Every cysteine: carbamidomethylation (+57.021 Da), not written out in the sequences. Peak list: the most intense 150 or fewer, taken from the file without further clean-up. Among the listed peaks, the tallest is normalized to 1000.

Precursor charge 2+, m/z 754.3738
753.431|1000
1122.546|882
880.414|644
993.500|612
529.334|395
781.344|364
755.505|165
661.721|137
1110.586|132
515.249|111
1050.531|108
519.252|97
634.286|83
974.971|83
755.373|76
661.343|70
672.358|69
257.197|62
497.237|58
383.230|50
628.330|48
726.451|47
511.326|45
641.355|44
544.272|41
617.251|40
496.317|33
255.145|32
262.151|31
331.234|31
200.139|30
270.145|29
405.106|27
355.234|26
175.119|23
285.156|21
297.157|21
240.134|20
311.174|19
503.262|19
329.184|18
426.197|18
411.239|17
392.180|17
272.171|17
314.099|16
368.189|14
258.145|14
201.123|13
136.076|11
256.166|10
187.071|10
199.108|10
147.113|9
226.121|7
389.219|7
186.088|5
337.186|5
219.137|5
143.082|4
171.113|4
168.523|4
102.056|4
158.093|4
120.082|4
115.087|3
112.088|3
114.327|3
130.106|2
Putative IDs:
  ADAKEIVFDQESR (99%)
Modified residues: none | Calculated mass: 1506.7314 Da | Cleavages seen: 9 of 12 | Cleavage: one end was not made by the enzyme | Stretches of unproven order: A1-D2, A3-K4, Q10-E11
Fragment ions: 102.056 (Imm-E) | 112.088 (Imm-R-17) | 120.082 (Imm-F) | 158.093 (y(1)-17) | 175.119 (y(1)) | 187.071 (b(2)) | 200.139 (internal AK) | 240.134 (internal KE-18) | 258.145 (internal KE) | 262.151 (y(2)) | 311.174 (internal AKE-18) | 329.184 (internal AKE) | 368.189 (b(4)-18) | 497.237 (b(5)-18) | 515.249 (b(5)) | 519.252 (y(4)) | 617.251 (y(5)-17) | 628.330 (b(6)) | 634.286 (y(5)) | 661.343 (y(11)(2+)) | 781.344 (y(6)) | 880.414 (y(7)) | 993.500 (y(8)) | 1122.546 (y(9))

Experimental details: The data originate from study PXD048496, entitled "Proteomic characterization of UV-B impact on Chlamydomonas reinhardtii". Biological source: Chlamydomonas reinhardtii. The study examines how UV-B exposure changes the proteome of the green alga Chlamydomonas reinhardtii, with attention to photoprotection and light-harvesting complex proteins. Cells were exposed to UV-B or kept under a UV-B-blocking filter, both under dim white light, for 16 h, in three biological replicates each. Recorded for this sample: material: cells, membrane-enriched pellet; treatment: UV-B; time: 16 h; medium: High Salt Medium. Cleaved with trypsin. Instrument for these spectra: Q Exactive HF.